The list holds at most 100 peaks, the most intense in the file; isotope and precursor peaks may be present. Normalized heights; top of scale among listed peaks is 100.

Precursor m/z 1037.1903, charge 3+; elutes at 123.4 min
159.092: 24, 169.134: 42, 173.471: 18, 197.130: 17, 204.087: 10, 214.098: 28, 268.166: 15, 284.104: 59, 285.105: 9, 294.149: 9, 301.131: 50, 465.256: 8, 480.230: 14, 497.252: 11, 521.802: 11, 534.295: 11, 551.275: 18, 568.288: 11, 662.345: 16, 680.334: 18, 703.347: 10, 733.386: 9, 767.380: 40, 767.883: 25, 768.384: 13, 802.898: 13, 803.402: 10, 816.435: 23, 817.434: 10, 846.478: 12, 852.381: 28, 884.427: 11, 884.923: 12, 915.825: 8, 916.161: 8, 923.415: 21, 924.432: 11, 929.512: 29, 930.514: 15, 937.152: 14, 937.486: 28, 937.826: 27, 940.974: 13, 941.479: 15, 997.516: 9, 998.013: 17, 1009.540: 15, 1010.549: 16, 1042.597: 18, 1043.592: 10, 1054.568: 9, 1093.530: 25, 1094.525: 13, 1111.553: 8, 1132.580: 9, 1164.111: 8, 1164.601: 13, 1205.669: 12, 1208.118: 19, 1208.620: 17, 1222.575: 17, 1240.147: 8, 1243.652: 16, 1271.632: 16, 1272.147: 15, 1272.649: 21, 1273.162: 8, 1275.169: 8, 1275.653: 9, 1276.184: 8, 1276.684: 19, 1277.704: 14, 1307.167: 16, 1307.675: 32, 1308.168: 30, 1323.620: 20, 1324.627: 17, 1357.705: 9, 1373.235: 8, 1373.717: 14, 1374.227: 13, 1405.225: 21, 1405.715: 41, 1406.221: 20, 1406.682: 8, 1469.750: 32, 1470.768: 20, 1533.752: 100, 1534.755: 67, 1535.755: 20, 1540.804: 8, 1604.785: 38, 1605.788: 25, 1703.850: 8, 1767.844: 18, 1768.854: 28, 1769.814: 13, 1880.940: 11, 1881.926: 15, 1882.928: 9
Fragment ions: y2 (294.149), y5 (680.334), y7 (852.381), y8 (923.415), y10 (1093.530), y11 (1222.575), y12 (1323.620), y14 (1533.752), y14++ (767.380), y15 (1604.785), y15++ (802.898), y16 (1767.844), y16++ (884.427), y17 (1880.940), y17++ (940.974), y18++ (997.516), y21++ (1164.111), y24++ (1271.632), y25++ (1307.167), y27++ (1405.225), y27+++ (937.152), b2 (301.131), b4 (497.252), b5 (568.288), y14-CH4SO (1469.750), y16-CH4SO (1703.850), y25-CH4SO++ (1275.169), y27-CH4SO++ (1373.235), b2-NH3 (284.104), b4-NH3 (480.230), internal PV-CO (169.134), internal PV (197.130), internal PVA (268.166), imm W (159.092), b2-NH3 iso1 (285.105), y14++ iso1 (767.883), y14++ iso2 (768.384), y15++ iso1 (803.402), y16++ iso1 (884.923), y27+++ iso1 (937.486), y27+++ iso2 (937.826), y17++ iso1 (941.479), y18++ iso1 (998.013), y10 iso1 (1094.525), y25++ iso1 (1307.675), y25++ iso2 (1308.168), y12 iso1 (1324.627), y27++ iso1 (1405.715), y27++ iso2 (1406.221), y14 iso1 (1534.755), y14 iso2 (1535.755), y15 iso1 (1605.788), y16 iso1 (1768.854)
Possible identities:
1) WNPVAGASGYLILYAPLTEGLAGDEKEM(ox)K, probability 99%
Formula: C141H217N33O44S; Calculated mass: 3108.5478 Da; Error: +0.4 ppm; Intensity explained: 66%; Bonds covered: 16 of 28; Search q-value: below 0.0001; Residues the ladder does not order: W1-N2, P3-V4, G6-S8, G9-L11, P16-L17, G20-L21, G23-D24, E25-E27, M28-K29

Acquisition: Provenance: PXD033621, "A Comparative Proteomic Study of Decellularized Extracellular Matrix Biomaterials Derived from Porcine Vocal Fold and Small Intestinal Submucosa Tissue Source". Biological source: Sus scrofa. Digestion of the proteins employed trypsin. Instrument for these spectra: Orbitrap Fusion.